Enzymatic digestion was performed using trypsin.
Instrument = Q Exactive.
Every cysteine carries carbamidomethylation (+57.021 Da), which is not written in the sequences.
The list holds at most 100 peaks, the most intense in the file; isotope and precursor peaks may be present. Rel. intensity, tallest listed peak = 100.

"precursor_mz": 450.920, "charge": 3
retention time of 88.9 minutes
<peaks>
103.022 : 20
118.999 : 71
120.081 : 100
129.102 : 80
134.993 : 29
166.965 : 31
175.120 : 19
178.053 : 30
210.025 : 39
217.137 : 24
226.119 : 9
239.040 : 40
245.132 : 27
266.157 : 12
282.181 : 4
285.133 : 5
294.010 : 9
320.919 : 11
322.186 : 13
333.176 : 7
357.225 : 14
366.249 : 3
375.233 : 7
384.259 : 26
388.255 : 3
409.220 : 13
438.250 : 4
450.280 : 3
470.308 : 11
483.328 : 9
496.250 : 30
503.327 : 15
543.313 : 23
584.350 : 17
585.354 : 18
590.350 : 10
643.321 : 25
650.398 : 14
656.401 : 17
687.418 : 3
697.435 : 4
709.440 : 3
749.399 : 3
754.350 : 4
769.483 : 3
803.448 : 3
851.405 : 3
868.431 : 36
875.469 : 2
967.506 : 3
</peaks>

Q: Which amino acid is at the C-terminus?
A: R, arginine.

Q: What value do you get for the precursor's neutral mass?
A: (m/z − 1.00728) × 3 = 1349.738 Da.

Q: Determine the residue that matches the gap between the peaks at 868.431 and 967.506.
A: The gap equals 99.075 and corresponds to valine (V), which has a residue mass of 99.068.

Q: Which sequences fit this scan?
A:
  VGVKVPQFSFSR [99%]

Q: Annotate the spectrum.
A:
F immonium 120.08
a2+ 129.10
y1+ 175.12
b6-NH3++ 282.18
b4-H2O+ 366.25
b4+ 384.26
y3+ 409.22
b5+ 483.33
y4+ 496.25
y5+ 643.32
y6-NH3+ 754.35
y7-NH3+ 851.41
y7+ 868.43
y8+ 967.51